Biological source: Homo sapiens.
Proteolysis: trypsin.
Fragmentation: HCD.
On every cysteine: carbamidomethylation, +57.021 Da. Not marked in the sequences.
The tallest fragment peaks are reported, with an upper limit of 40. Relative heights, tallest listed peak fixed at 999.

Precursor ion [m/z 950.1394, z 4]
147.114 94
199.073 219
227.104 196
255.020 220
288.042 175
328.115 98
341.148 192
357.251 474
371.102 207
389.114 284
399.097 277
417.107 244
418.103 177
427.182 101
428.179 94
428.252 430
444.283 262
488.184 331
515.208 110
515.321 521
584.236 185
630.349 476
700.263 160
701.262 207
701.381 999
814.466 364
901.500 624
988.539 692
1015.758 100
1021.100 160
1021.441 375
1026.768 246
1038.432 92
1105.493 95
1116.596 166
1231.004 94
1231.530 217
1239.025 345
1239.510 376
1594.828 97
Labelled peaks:
147.114 y1
357.251 y3
444.283 y4
515.321 y5
630.349 y6
701.381 y7
814.466 y8
901.500 y9
988.539 y10
1116.596 y11
1231.530 y23++
227.104 int. PE
341.148 int. PEN
428.179 int. PENS
515.208 int. PENSS
Potential peptides:
1) CGSEVTTPENSSSPGMMDMHDDNSN[Deamidated]QSSIADASPIK: 40%
2) CGSEVTTPENSSSPGMMDMHDDN[Deamidated]SNQSSIADASPIK: 40%
3) CGSEVTTPEN[Deamidated]SSSPGMMDMHDDNSNQSSIADASPIK: 5%
4) something else: 15%
Same sequence; the site is what is uncertain.
Protein: B-cell CLL/lymphoma 7 protein family member A (BCL7A, Q4VC05)
Position in protein: 71-106
Species: Homo sapiens